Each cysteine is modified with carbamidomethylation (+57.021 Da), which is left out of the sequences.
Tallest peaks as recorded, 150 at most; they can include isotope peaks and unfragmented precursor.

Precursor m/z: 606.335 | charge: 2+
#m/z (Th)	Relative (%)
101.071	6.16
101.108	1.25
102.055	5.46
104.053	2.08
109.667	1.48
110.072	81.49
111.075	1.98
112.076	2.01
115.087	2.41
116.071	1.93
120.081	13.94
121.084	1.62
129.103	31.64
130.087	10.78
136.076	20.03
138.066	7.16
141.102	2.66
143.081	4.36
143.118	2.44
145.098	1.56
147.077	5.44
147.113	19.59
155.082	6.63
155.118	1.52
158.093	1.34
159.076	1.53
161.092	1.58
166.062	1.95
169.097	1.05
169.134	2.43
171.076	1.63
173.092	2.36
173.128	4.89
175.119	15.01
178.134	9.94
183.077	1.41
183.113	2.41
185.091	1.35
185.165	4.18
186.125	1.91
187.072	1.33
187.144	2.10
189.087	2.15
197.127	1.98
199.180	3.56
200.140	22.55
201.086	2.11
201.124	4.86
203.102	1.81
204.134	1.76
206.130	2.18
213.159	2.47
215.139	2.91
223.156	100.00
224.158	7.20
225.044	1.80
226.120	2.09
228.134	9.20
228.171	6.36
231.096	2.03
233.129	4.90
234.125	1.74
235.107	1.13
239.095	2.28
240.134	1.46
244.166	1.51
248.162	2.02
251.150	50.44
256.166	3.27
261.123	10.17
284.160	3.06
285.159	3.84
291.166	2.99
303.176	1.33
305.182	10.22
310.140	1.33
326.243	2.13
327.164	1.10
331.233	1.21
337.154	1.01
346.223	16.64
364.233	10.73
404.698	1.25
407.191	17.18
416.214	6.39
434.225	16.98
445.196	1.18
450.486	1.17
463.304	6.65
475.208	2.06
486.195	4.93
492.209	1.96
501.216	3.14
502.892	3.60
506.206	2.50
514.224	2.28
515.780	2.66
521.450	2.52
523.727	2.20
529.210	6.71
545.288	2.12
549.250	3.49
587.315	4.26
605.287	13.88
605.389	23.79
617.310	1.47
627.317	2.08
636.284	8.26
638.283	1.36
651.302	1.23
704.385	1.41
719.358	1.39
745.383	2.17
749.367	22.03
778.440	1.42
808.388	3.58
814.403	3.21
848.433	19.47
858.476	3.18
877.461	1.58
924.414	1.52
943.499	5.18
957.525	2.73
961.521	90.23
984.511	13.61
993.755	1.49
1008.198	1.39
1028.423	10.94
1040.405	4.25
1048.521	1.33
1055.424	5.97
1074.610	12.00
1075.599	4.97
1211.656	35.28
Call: HIIVLSDEGTK - 99%
PTMs: none
Elemental formula: C53H90N14O18
Calculated mass: 1210.6558 Da
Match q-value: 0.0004
Stretches of unproven order: none
Ion assignments: 223.16 (a2) | 961.52 (y9) | 110.07 (H immonium) | 251.15 (b2) | 1211.66 (precursor) | 129.10 (y1-H2O) | 749.37 (y7) | 147.11 (y1) | 848.43 (y8) | 434.23 (y4) | 346.22 (b3-H2O) | 1074.61 (y10) | 130.09 (y1-NH3) | 364.23 (b3) | 305.18 (y3) | 636.28 (y6) | 224.16 (a2 isotope) | 463.30 (b4) | 416.21 (y4-H2O) | 102.06 (E immonium) | 943.50 (y9-H2O) | 173.13 (internal LS-CO) | 201.12 (internal LS) | 185.17 (internal IV-CO) | 549.25 (y5) | 213.16 (internal IV) | 183.11 (internal LS-H2O) | 326.24 (internal IIV) | 248.16 (y2) | 111.08 (H immonium isotope) | 159.08 (internal GT) | 778.44 (b7) | 187.07 (internal EG) | 101.11 (K immonium) | 445.20 (internal LSDE)

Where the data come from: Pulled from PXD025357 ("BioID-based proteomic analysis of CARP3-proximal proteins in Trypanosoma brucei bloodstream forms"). Taxonomy: Trypanosoma brucei. Experimental condition: material: cells; time: bloodstream form. Digested with trypsin. Acquisition instrument: Q Exactive. These are deconvoluted peaks, so an ion of higher charge, the precursor included, can appear at its 1+ m/z.